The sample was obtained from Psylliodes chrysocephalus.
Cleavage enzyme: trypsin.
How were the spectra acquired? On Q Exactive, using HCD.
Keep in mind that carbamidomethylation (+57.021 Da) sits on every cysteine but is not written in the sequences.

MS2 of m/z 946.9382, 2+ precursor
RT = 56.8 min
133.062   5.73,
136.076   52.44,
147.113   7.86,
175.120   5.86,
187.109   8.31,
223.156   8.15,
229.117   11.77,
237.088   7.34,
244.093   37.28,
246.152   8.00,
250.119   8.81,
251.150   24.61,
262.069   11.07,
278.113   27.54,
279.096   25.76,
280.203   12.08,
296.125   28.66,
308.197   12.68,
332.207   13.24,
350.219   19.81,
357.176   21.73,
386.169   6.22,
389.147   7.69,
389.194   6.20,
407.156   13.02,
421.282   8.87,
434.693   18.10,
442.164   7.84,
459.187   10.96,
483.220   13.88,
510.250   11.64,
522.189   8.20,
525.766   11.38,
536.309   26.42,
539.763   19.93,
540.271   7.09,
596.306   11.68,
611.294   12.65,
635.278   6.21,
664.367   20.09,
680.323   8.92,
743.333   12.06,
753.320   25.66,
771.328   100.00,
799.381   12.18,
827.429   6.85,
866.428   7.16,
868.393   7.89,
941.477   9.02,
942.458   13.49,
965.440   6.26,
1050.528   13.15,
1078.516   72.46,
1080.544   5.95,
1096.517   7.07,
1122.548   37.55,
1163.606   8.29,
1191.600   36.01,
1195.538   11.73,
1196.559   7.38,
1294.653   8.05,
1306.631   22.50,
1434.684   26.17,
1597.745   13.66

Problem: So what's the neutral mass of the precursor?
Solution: Multiplying (m/z − 1.00728) by 2 gives a neutral mass of 1891.862 Da.

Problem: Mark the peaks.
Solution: 136.076 imm. Y | 223.156 a2 | 229.117 internal LD | 244.093 internal DQ | 251.150 b2 | 278.113 y2-H2O | 279.096 y2-NH3 | 296.125 y2 | 308.197 internal PPI | 332.207 b3-H2O | 350.219 b3 | 357.176 internal LDQ | 407.156 internal DQY | 421.282 internal PPIL | 434.693 b7++ | 442.164 y3-NH3 | 459.187 y3 | 483.220 b8++ | 510.250 b4 | 536.309 internal PPILD | 539.763 b9++ | 596.306 b10++ | 611.294 b5 | 664.367 internal PPILDQ | 743.333 a6 | 753.320 b6-H2O | 771.328 b6 | 799.381 b13++ | 965.440 b8 | 1050.528 a9 | 1078.516 b9 | 1122.548 y9 | 1163.606 a10 | 1191.600 b10 | 1306.631 b11 | 1434.684 b12 | 1597.745 b13

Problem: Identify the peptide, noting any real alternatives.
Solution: HLVCTCPPILDQYNY (0.99)